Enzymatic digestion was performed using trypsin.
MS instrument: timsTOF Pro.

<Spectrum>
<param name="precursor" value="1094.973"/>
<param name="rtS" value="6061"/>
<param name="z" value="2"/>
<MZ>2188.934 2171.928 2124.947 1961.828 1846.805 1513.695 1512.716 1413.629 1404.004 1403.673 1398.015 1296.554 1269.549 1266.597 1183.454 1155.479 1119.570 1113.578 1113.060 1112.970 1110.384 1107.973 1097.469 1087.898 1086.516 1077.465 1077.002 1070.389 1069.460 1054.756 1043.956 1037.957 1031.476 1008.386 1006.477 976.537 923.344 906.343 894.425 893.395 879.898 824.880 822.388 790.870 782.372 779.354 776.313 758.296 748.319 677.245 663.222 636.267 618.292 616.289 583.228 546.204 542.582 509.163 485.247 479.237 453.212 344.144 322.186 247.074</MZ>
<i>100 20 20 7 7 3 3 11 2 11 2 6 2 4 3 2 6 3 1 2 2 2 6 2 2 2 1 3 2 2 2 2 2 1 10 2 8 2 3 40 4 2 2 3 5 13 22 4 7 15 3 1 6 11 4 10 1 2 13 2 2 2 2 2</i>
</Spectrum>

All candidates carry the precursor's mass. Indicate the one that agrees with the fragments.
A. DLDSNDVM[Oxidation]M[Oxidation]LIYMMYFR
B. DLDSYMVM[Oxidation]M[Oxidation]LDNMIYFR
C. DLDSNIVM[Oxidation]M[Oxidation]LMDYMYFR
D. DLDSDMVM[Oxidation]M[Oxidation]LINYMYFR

Candidate D, DLDSDMVM[Oxidation]M[Oxidation]LINYMYFR. How many b and y ions match? 6 for A, 4 for B, 6 for C and 20 for D.

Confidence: high
Annotated peaks:
- 322.19: y2
- 485.25: y3
- 616.29: y4
- 779.35: y5
- 893.40: y6
- 1006.48: y7
- 1119.57: y8
- 1266.60: y9
- 1413.63: y10
- 1512.72: y11
- 822.39: y12(2+)
- 879.90: y13(2+)
- 344.14: b3
- 546.20: b5
- 677.25: b6
- 776.31: b7
- 923.34: b8
- 1070.39: b9
- 1183.45: b10
- 1296.55: b11
- 758.30: b7-H2O
- 748.32: a7
- 2188.93: parent
- 247.07: internal DM